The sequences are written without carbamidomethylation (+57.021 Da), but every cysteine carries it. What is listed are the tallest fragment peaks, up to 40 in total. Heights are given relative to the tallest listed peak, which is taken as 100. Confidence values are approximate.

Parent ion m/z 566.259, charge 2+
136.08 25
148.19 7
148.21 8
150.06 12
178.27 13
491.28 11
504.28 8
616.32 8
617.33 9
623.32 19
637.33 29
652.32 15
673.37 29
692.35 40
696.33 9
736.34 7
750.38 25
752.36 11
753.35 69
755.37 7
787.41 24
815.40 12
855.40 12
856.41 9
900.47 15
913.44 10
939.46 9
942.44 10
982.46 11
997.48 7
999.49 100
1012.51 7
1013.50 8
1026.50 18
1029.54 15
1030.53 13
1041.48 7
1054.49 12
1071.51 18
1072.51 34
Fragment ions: {"136.08": "Imm-Y", "150.06": "y_1", "623.32": "z_6+H", "696.33": "c_6", "750.38": "z_7", "753.35": "c_7", "913.44": "z_8", "982.46": "b_9", "999.49": "c_9"}
Peptide candidates: {"DSYQGKGFVM": 0.99}
Modifications: none; Calculated monoisotopic mass: 1130.5066 Da; Explained intensity: 39%; Bonds covered: 5 of 9; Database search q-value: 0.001; Measured neutral mass: 1130.503 Da; Residues whose order the peaks leave open: D1-S2, Q4-K6, F8-V9

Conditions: Source species: Homo sapiens. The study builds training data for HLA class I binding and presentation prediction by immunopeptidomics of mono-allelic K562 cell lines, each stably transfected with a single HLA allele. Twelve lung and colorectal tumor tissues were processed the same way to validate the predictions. Was there a digestion step? No, the peptides were measured without protease treatment. Measured on Orbitrap Fusion Lumos (EThcD).